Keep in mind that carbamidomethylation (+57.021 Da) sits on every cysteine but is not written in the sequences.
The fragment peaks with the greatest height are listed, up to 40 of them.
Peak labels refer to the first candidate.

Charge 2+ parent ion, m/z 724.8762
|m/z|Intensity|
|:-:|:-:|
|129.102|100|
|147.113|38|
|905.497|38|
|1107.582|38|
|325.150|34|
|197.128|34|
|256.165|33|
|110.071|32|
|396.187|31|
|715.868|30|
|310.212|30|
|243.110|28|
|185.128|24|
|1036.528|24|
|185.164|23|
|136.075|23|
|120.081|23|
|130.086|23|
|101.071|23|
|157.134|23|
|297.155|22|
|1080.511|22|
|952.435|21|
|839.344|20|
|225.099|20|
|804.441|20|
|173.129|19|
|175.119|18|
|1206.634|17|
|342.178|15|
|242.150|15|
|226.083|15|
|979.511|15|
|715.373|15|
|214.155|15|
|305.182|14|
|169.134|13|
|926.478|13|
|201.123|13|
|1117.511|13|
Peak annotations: 129.10 = y1-H2O; 147.11 = y1; 905.50 = y9; 1107.58 = y11; 325.15 = b3-NH3; 396.19 = b4-NH3; 715.87 = precursor-H2O++; 243.11 = b2; 1036.53 = y10; 130.09 = y1-NH3; 101.07 = a1; 225.10 = b2-H2O; 804.44 = y8; 173.13 = internal LS-CO; 1206.63 = y12; 342.18 = b3; 226.08 = b2-NH3; 305.18 = y3; 201.12 = internal LS
First choice: QNVAMTGELSLTGK (very high, 99%)
Modifications: none
Theoretical neutral mass: 1447.7341 Da
Mass error: +2.6 ppm
Intensity explained: 55%
Backbone bonds with an ion: 7 of 13
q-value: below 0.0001
Protein match: endopeptidase La (NEMVEDRAFT_v1g136650, A7SXE9)
Position in protein: 751-764
Organism: Nematostella vectensis
Order not fixed by the main ion series: Q1-N2, G7-L11, T12-G13

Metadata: The specimen is from Nematostella vectensis. Proteolysis: trypsin. Acquisition: HCD on Q Exactive.